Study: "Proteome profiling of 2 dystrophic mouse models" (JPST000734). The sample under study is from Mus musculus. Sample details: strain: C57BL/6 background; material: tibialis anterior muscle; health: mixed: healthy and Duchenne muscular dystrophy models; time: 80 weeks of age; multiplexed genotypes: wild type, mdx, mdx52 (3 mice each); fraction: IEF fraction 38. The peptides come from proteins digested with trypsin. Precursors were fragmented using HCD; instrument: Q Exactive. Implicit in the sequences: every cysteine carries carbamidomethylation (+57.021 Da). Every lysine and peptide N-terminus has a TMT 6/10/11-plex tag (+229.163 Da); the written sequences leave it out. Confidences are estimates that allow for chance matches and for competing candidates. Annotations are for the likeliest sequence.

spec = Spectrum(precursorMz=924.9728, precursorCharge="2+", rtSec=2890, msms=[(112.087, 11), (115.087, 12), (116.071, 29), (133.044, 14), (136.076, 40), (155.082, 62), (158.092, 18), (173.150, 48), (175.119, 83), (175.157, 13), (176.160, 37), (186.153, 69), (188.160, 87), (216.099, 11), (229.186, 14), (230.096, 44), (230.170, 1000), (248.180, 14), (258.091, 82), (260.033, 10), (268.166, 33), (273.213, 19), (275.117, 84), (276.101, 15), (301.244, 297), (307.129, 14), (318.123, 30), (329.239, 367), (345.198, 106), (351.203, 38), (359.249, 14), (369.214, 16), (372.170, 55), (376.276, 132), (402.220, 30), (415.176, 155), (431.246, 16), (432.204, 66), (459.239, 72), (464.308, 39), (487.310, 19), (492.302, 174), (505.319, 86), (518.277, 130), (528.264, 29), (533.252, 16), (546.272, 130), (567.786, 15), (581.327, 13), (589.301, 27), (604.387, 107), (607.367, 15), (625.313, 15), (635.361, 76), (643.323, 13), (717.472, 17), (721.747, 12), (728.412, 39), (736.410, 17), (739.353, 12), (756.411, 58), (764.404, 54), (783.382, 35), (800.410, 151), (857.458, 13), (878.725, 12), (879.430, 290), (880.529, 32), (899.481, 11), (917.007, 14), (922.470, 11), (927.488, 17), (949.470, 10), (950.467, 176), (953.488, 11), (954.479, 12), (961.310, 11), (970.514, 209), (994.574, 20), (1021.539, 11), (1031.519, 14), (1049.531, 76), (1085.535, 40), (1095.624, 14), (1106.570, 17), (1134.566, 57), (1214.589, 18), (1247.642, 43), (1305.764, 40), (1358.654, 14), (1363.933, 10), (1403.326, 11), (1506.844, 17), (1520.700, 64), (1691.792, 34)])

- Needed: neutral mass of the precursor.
  Evaluating 2 × (m/z − 1.00728) gives 1847.931 Da.

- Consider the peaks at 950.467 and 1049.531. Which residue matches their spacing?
  Subtraction gives 99.064, which matches the residue mass of valine (V) (99.068).

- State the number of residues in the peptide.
  A total of 14 residues.

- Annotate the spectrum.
  m/z 175.119: y1
m/z 432.204: y3
m/z 533.252: y4
m/z 800.410: y7
m/z 899.481: y8
m/z 970.514: y9
m/z 1085.535: y10
m/z 1214.589: y11
m/z 1520.700: y13
m/z 329.239: b1
m/z 492.302: b2
m/z 635.361: b3
m/z 764.404: b4
m/z 879.430: b5
m/z 950.467: b6
m/z 1049.531: b7
m/z 158.092: y1-NH3
m/z 318.123: y2-NH3
m/z 415.176: y3-NH3
m/z 783.382: y7-NH3
m/z 953.488: y9-NH3
m/z 1031.519: b7-H2O
m/z 301.244: a1
m/z 464.308: a2
m/z 607.367: a3
m/z 736.410: a4
m/z 922.470: a6
m/z 1021.539: a7
m/z 155.082: internal-PG
m/z 230.096: internal-PC-CO
m/z 258.091: internal-PC
m/z 268.166: internal-AVP
m/z 307.129: internal-YE[Methyl]
m/z 369.214: internal-PGLT
m/z 112.087: Imm-R-NH3
m/z 133.044: Imm-C(cam)
m/z 136.076: Imm-Y
m/z 230.170: tag ion

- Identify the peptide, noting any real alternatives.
  1) VYE[Methyl]EDAVPGLTPCR | very likely

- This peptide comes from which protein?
  Cytochrome b-c1 complex subunit 1, mitochondrial (Uqcrc1, Q9CZ13), residues 256 to 269.

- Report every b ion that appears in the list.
  b1, b2, b3, b4, b5, b6 and b7.